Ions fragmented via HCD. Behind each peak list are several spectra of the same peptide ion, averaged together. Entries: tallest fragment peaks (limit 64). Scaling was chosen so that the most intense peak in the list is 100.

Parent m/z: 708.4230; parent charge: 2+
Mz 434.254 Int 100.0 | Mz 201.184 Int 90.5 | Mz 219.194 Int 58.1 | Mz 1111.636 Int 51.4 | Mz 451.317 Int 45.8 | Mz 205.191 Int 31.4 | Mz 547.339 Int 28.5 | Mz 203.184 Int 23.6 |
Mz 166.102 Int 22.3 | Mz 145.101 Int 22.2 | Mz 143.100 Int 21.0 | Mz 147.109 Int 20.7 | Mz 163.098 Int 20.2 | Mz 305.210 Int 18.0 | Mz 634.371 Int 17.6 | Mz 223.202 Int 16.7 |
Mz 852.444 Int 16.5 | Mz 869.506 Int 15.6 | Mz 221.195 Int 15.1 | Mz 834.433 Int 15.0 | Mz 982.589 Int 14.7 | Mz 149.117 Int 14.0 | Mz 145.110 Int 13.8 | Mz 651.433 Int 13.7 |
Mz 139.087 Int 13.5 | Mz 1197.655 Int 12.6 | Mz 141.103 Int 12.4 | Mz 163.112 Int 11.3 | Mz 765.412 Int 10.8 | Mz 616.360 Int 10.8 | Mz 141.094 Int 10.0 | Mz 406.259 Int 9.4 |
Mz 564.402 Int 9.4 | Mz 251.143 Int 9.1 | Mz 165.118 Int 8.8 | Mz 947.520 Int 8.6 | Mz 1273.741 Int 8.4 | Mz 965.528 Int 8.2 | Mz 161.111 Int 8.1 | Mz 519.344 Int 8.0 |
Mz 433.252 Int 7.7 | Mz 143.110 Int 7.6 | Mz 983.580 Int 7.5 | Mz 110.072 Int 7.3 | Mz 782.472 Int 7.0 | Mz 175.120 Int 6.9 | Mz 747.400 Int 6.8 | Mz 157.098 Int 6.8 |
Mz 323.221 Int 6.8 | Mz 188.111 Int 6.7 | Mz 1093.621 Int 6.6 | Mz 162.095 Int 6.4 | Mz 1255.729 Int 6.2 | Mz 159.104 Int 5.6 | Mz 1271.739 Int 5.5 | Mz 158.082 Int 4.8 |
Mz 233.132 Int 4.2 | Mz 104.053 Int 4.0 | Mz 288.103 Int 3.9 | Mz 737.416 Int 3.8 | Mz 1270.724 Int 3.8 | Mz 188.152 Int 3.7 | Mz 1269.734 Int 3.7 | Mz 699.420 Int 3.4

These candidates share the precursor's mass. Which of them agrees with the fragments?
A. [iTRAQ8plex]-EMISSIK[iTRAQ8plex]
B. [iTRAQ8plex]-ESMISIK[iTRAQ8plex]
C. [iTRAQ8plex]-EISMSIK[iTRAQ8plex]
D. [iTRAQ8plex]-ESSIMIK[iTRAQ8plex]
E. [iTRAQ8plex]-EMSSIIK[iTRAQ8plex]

[iTRAQ8plex]-EISMSIK[iTRAQ8plex], choice C. Matched b and y fragment ions: 8 for A, 8 for B, 12 for C, 6 for D and 6 for E.

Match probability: 0.99
Peak annotations:
immonium M: 104.053
cleaved tag: 305.210
a1: 406.259
b1: 434.254
y1: 451.317
a2: 519.344
b2: 547.339
y2: 564.402
b3-H2O: 616.360
b3: 634.371
y3: 651.433
precursor-H2O++: 699.420
a4: 737.416
b4-H2O: 747.400
b4: 765.412
y4: 782.472
b5-H2O: 834.433
b5: 852.444
y5: 869.506
b6-H2O: 947.520
b6: 965.528
y6: 982.589
y6 isotope: 983.580